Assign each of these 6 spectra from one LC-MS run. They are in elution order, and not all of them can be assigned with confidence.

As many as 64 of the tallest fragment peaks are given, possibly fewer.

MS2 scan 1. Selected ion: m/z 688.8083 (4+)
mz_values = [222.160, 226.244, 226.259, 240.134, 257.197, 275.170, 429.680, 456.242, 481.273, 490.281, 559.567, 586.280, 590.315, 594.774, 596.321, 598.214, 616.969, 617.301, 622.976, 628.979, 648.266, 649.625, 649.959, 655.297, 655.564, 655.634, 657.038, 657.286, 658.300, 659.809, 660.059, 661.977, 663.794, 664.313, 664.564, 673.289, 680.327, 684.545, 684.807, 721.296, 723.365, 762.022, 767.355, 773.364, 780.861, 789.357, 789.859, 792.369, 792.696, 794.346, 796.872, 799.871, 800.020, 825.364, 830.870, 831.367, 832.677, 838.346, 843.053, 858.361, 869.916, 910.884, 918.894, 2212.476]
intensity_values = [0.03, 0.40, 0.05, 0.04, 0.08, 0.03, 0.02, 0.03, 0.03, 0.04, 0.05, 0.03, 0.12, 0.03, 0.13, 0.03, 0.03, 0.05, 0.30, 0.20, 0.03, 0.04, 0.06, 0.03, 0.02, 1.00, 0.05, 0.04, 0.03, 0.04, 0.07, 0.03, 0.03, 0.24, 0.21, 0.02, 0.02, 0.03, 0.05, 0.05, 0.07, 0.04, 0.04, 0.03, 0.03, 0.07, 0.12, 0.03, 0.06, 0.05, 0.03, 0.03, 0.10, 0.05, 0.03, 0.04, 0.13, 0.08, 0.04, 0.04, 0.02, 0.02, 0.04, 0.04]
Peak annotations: 275.17 y2; 721.30 y6; 858.36 y7; 429.68 y7 2+; 838.35 y14 2+; 832.68 y21 3+; 257.20 b2; 789.36 y14-H3PO4 2+; 490.28 b9-H3PO4 2+; 799.87 b14-H3PO4 2+; 664.31 prec-H3PO4 4+; 684.55 prec-NH3 4+; 664.56 prec-H3PO4 4+ M+1; 789.86 y14-H3PO4 2+ M+1
Best hit: KKPTEKPST(+79.97)PPS(+79.97)EEVVHDEDSQK
Estimated probability: 55%
Next best: KKPTEKPS(+79.97)TPPS(+79.97)EEVVHDEDSQK, probability 20%; KKPT(+79.97)EKPSTPPS(+79.97)EEVVHDEDSQK, probability 15%
Positional isomers that this scan does not fully resolve.

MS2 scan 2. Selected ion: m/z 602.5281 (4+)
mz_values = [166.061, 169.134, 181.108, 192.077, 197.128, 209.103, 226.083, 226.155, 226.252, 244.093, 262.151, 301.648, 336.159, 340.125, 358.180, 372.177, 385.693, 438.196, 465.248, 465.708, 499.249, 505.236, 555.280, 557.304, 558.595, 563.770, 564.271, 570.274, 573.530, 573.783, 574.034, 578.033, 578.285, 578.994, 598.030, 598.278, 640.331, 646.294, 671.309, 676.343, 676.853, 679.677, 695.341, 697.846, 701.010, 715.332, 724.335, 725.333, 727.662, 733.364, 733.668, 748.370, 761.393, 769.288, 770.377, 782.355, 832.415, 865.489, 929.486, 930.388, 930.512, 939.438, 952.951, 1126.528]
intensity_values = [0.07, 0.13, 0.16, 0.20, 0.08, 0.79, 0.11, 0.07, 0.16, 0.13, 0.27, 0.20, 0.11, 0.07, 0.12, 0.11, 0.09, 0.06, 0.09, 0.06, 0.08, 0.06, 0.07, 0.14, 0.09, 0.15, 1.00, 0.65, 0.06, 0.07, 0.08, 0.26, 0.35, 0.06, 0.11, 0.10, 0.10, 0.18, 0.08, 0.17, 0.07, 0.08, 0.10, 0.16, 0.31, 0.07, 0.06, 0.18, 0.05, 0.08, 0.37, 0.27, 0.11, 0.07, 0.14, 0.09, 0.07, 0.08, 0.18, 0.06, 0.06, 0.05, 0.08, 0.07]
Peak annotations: 557.30 y5; 929.49 y8; 465.25 y8 2+; 640.33 y12 2+; 697.85 y13 2+; 748.37 y14 2+; 499.25 y14 3+; 832.42 y16 2+; 555.28 y16 3+; 733.67 y21 3+; 209.10 b2; 865.49 y8-CH4SO; 952.95 y19-H3PO4 2+; 646.29 b7-H3PO4; 372.18 b8-H3PO4 2+; 181.11 a2; 578.03 prec-H3PO4 4+; 598.03 prec-H2O 4+; 578.29 prec-H3PO4 4+ M+1; 598.28 prec-H2O 4+ M+1
Best hit: AHPVDGS(+79.97)PATDGGHVPM(+15.99)KPSPTR
Estimated probability: 90%

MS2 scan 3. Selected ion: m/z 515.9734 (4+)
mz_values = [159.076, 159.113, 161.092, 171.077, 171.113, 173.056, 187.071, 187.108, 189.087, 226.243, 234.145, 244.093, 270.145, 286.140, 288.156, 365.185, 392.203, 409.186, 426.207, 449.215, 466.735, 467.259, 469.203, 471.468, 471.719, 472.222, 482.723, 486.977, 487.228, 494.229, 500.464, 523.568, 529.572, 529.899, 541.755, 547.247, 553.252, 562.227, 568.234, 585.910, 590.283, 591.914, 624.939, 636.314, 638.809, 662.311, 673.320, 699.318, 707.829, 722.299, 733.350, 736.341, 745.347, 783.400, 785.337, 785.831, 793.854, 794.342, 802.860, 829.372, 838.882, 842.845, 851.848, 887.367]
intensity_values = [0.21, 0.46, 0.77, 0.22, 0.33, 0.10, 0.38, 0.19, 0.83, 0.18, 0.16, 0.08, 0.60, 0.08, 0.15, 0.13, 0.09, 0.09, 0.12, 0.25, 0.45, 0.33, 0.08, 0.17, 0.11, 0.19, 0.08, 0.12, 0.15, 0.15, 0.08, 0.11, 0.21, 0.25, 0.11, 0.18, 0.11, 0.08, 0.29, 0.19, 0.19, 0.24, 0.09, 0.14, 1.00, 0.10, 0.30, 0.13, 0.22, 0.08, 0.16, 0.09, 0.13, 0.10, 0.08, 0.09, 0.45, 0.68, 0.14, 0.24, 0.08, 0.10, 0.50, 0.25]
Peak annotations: 234.15 y2; 365.19 y3; 494.23 y4; 541.76 y9 2+; 590.28 y10 2+; 638.81 y11 2+; 426.21 y11 3+; 794.34 y14 2+; 851.85 y15 2+; 568.23 y15 3+; 887.37 y16 2+; 591.91 y16 3+; 624.94 y17 3+; 189.09 b2; 288.16 b3; 673.32 y12-H3PO4 2+; 745.35 y14-H3PO4 2+; 785.34 y14-H2O 2+; 802.86 y15-H3PO4 2+; 842.85 y15-H2O 2+; 171.08 b2-H2O; 270.15 b3-H2O; 553.25 b12-H3PO4 2+; 161.09 a2; 159.08 internal AD-CO; 159.11 internal SV-CO; 171.11 internal VA; 173.06 internal DG; 187.07 internal AD; 187.11 internal SV; 244.09 internal ADG; 286.14 internal VAD; 785.83 y14-H2O 2+ M+1
Best hit: TSVADGSS(+79.97)PPHSHNIEMSK
Estimated probability: 98%

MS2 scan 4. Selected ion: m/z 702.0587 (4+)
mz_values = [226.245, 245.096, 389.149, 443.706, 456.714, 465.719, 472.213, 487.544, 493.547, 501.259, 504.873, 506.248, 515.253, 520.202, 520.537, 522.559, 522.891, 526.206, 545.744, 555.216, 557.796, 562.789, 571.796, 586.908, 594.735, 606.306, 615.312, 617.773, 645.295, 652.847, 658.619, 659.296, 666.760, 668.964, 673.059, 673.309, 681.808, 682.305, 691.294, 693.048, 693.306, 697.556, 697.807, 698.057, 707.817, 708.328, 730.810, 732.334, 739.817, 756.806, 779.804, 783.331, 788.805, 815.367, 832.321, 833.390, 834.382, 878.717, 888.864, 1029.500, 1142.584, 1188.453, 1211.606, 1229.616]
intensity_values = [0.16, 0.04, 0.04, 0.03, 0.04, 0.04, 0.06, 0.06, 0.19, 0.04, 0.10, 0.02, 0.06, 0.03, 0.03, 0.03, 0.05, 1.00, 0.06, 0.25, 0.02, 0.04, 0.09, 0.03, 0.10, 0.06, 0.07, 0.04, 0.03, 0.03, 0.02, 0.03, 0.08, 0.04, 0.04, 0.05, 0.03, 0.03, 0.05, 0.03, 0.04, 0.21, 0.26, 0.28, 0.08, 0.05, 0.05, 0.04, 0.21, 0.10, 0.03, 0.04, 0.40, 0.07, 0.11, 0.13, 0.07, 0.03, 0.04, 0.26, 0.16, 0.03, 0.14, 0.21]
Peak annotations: 1188.45 y10; 594.74 y10 2+; 666.76 y12 2+; 788.81 y14 2+; 526.21 y14 3+; 832.32 y15 2+; 555.22 y15 3+; 888.86 y16 2+; 645.30 b6; 732.33 b7; 465.72 b9 2+; 1029.50 b10; 515.25 b10 2+; 1142.58 b11; 571.80 b11 2+; 1229.62 b12; 615.31 b12 2+; 545.74 y10-H3PO4 2+; 617.77 y12-H3PO4 2+; 691.29 y13-H3PO4 2+; 739.82 y14-H3PO4 2+; 756.81 y14-CH4SO 2+; 779.80 y14-H2O 2+; 783.33 y15-H3PO4 2+; 815.37 b8-H2O; 456.71 b9-H2O 2+; 506.25 b10-H2O 2+; 562.79 b11-H2O 2+; 1211.61 b12-H2O; 606.31 b12-H2O 2+; 697.56 prec-H2O 4+; 697.81 prec-NH3 4+; 245.10 internal PM(+15.99); 389.15 internal SPM(+15.99)G; 698.06 prec-NH3 4+ M+1
Best hit: TATSFHSTPVLSPM(+15.99)GSPPHSHSS(+79.97)M(+15.99)GR
Estimated probability: 35%
Next best: TATSFHSTPVLSPM(+15.99)GSPPHSHS(+79.97)SM(+15.99)GR, probability 30%; TATSFHSTPVLSPM(+15.99)GSPPHS(+79.97)HSSM(+15.99)GR, probability 25%
Positional isomers that this scan does not fully resolve.

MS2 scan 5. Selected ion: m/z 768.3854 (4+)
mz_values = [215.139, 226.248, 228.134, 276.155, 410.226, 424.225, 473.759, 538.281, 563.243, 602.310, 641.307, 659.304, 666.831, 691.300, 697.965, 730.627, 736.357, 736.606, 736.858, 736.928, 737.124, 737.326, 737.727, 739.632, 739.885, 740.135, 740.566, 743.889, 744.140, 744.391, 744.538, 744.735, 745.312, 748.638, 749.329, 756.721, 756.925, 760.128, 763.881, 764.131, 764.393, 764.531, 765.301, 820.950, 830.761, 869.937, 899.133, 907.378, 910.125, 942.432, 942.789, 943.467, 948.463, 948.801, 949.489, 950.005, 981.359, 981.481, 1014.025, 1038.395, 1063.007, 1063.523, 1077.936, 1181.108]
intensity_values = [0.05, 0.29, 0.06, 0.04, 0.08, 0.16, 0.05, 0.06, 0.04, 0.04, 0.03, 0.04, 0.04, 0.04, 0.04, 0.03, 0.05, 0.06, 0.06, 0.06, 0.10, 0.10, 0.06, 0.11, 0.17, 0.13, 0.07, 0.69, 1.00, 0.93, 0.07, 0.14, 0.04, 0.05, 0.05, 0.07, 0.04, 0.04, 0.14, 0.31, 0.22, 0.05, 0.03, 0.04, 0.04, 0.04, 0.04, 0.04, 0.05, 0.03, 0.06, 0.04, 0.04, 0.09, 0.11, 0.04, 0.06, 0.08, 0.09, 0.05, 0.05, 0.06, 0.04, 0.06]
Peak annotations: 869.94 y16 2+; 1063.01 y19 2+; 948.46 y25 3+; 981.48 y26 3+; 736.36 y26 4+; 424.23 b7 2+; 473.76 b8 2+; 538.28 b9 2+; 602.31 b10 2+; 666.83 b11 2+; 830.76 b22 3+; 820.95 y16-H3PO4 2+; 1014.03 y19-H3PO4 2+; 736.86 b13-H2O 2+; 743.89 prec-H3PO4 4+; 763.88 prec-H2O 4+; 764.13 prec-NH3 4+; 736.61 y26 4+ M+1; 744.14 prec-H3PO4 4+ M+1; 744.39 prec-H3PO4 4+ M+2; 948.80 y25 3+ M+1
Best hit: KVQEQPHVEQESAFSTRPSPARPVS(+79.97)AK
Estimated probability: 30%
Next best: KVQEQPHVEQESAFSTRPS(+79.97)PARPVSAK, probability 25%; KVQEQPHVEQES(+79.97)AFSTRPSPARPVSAK, probability 20%; KVQEQPHVEQESAFS(+79.97)TRPSPARPVSAK, probability 10%
Positional isomers that this scan does not fully resolve.

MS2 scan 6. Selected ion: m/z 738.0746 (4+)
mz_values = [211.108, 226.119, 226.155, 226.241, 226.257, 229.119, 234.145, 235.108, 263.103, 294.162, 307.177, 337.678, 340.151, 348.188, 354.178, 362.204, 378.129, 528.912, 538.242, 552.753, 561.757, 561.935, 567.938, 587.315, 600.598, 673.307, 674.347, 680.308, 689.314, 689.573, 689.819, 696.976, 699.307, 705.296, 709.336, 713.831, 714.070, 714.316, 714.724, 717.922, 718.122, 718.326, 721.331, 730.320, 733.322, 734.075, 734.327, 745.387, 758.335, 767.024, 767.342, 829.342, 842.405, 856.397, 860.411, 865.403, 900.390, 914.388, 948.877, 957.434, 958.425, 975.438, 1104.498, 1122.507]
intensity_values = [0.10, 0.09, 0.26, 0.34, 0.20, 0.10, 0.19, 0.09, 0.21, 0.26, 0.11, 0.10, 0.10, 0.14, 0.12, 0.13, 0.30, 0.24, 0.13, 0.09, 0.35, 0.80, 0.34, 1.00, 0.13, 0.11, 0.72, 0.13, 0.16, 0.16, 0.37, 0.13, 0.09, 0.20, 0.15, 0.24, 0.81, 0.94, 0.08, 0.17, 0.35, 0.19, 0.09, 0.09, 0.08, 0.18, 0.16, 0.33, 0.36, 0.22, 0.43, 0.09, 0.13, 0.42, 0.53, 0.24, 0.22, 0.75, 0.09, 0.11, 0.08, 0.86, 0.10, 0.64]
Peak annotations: 234.15 y2; 362.20 y3; 587.32 y5; 294.16 y5 2+; 674.35 y6; 337.68 y6 2+; 745.39 y7; 860.41 y8; 975.44 y9; 1122.51 y10; 561.76 y10 2+; 226.16 b2; 689.31 b13 2+; 914.39 b17 2+; 842.41 y8-H2O; 957.43 y9-H2O; 1104.50 y10-H2O; 552.75 y10-H2O 2+; 680.31 b13-H2O 2+; 767.34 b15-H3PO4 2+; 865.40 b17-H3PO4 2+; 226.12 internal PQ; 235.11 internal FD-CO; 263.10 internal FD; 354.18 internal PQQ; 378.13 internal FDD
Best hit: KPPPPPPHTSS(+79.97)SSSS(+79.97)PVFDDASPQQSK
Estimated probability: 15%
Next best: KPPPPPPHTS(+79.97)SSSSS(+79.97)PVFDDASPQQSK, probability 10%; KPPPPPPHTSSS(+79.97)SSS(+79.97)PVFDDASPQQSK, probability 5%; KPPPPPPHTSSSS(+79.97)SS(+79.97)PVFDDASPQQSK, probability 5%
Positional isomers that this scan does not fully resolve.

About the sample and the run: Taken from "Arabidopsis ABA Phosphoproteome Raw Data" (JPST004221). Derived from Arabidopsis thaliana. Sample conditions: strain: Col-0; genotype: wild type; material: root; treatment: abscisic acid (ABA); dose: 50 µM; time: 0 min; extract: phosphopeptide enrichment (HAMMOC). The digestion used trypsin. Instrument: Q Exactive, HCD.